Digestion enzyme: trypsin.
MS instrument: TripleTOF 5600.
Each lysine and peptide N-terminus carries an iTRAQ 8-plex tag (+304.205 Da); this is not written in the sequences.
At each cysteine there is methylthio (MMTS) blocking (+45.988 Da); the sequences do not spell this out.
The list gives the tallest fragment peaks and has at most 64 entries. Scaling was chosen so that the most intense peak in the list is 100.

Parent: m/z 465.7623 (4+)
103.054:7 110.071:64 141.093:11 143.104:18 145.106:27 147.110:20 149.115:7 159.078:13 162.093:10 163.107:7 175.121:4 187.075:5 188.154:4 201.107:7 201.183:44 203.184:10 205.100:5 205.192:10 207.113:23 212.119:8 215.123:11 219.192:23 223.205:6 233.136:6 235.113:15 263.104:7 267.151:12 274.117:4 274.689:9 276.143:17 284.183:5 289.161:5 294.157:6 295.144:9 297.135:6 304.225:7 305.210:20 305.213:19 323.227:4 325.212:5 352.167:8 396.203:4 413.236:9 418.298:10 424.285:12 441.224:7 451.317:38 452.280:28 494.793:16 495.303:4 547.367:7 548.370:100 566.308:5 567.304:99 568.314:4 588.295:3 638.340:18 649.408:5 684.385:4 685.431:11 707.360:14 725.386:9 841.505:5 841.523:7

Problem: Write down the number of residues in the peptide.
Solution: Number of residues: 11.

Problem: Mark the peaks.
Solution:
  451.317 y1
  548.370 y2
  274.689 y2++
  685.431 y3
  841.523 y5
  494.793 y6++
  452.280 b1
  567.304 b2
  638.340 b3
  725.386 b4
  707.360 b4-H2O
  424.285 a1
  159.078 internal-AS
  267.151 internal-FF-CO
  294.157 internal-GVH
  295.144 internal-FF
  352.167 internal-FFG
  441.224 internal-FGVH
  110.071 Imm-H
  305.213 tag ion

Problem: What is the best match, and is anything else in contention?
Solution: FDASFFGVHPK
Probability: 99%

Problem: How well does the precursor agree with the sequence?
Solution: Calculated m/z 465.7621 implies an error of +0.5 ppm.

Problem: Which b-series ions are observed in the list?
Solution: b1, b2, b3 and b4.

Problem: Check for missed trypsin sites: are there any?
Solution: The peptide contains none.

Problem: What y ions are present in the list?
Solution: y1, y2, y3, y5 and y6.